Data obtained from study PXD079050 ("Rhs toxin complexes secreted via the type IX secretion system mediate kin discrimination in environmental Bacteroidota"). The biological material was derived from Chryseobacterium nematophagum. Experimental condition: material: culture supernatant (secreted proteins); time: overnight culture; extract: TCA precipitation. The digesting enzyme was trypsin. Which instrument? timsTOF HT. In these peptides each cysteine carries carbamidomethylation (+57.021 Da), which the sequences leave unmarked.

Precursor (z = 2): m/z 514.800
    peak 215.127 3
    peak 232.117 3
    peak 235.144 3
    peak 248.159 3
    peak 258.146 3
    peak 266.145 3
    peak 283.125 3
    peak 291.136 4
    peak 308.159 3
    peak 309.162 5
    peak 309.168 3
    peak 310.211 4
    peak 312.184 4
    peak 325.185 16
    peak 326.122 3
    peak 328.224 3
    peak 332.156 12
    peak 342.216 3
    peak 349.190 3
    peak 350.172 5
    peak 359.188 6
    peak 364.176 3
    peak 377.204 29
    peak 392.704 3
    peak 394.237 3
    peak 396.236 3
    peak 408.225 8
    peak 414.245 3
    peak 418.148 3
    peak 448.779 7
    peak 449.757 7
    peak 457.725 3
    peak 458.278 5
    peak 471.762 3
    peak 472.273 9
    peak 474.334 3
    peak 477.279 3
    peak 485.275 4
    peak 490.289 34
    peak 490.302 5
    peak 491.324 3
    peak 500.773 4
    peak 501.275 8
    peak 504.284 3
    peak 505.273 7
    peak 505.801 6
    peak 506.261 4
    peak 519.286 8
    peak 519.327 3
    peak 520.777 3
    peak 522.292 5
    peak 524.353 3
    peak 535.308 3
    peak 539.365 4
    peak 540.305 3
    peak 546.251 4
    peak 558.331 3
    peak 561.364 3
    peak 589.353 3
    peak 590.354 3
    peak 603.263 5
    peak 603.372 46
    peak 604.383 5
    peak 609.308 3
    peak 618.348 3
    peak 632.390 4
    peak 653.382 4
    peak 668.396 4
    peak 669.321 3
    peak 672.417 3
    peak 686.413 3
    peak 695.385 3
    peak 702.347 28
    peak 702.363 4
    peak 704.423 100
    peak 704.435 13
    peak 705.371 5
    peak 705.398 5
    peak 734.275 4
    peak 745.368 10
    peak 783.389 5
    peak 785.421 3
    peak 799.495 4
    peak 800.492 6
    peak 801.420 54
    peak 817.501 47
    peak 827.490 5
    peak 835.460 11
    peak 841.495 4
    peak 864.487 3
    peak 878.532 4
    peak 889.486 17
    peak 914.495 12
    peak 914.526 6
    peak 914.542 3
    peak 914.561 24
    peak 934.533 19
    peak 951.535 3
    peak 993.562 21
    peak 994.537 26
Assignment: NPITLLTEK [0.90]
Theoretical neutral mass: 1027.5914 Da
Intensity explained: 43%
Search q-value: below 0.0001
Protein: Proline-specific endopeptidase (D1632_13865, A0A3M7LB47)
Location: 217-225
Taxon: Chryseobacterium nematophagum
Order not fixed by the main ion series: T7-K9
Explained peaks:
y3: 377.204
y4: 490.289
y5: 603.372
y6: 704.423
y7: 817.501
y8: 914.561
b3: 325.185
y2-H2O: 258.146
y3-H2O: 359.188
y4-H2O: 472.273
y6-H2O: 686.413
y7-H2O: 799.495
y7-NH3: 800.492
y8-H2O^2+: 448.779
b3-NH3: 308.159
b4-H2O: 408.225
b5-NH3: 522.292
b8-H2O: 864.487
precursor-H2O^2+: 505.801
internal-ITL-H2O: 310.211
internal-ITL: 328.224